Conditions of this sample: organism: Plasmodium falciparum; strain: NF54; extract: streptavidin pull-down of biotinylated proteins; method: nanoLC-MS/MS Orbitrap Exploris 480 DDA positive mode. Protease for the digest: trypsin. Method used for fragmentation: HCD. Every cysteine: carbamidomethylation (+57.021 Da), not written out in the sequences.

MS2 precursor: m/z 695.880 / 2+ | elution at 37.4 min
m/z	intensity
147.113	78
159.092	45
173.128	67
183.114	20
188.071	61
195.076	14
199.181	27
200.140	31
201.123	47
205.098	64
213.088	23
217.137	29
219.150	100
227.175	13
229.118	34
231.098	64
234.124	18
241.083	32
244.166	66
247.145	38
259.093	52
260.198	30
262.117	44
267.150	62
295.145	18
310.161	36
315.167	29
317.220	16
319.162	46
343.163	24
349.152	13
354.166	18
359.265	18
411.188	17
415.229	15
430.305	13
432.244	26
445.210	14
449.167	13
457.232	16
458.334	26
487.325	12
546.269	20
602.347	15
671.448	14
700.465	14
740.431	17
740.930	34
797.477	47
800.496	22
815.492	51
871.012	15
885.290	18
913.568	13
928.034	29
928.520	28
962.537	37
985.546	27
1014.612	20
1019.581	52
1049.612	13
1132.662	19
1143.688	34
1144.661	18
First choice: EELGFDEIVVIK
Estimated confidence: 99%
Modified residues: none
Molecular formula: C64H103N13O21
Monoisotopic mass: 1389.7391 Da
Explained intensity: 28%
Bond coverage: 8 of 11
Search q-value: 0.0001
Observed mass: 1389.745 Da
Residues whose order the peaks leave open: G4-F5, E7-I8
Interpreted peaks:
ion	m/z
y1	147.11
a2	231.10
b2	259.09
y9	1019.58
y7	815.49
y7-H2O	797.48
b2-H2O	241.08
y2	260.20
y4	458.33
y10	1132.66
y3	359.27
b3-H2O	354.17
b4-H2O	411.19
internal DEIV	457.23
y6	700.47
internal GFDE	449.17
Looks chimeric with: FVETIELQIGLK, charge 2, m/z 695.41; its peaks: b2 247.15, y3 317.22, y4 430.31, y6 671.45, y8 913.57